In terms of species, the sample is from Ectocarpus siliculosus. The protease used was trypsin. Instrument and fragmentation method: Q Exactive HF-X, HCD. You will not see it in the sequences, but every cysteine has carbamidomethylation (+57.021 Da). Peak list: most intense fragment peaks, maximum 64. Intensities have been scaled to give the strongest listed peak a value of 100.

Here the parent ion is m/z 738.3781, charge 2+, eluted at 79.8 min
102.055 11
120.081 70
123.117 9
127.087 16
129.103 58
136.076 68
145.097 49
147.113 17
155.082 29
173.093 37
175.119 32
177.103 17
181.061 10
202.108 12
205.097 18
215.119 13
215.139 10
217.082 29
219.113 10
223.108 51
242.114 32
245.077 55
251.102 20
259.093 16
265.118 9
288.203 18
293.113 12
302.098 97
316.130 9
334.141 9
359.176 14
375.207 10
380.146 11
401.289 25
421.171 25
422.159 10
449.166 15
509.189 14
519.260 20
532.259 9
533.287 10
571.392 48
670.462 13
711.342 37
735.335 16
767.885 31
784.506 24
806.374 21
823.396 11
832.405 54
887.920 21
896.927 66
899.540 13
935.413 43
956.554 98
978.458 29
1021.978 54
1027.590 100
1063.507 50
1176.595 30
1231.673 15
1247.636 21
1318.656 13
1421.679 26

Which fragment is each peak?
immonium E (102.055); immonium F (120.081); y1 (175.119); a2 (217.082); b2 (245.077); y2 (288.203); b3 (302.098); int. EGF-18 (316.130); int. EGF (334.141); y3 (401.289); a4 (421.171); b4 (449.166); y5 (571.392); y6 (670.462); y7 (784.506); y8 (899.540); y9 (956.554); y10 (1027.590); y12 (1231.673)

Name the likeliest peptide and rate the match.
1. DEGFAGDNVGILLR | high, 99%

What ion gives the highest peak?
The peak at m/z 1027.590 comes from y10, that is, the last 10 residues (AGDNVGILLR), charge 1+.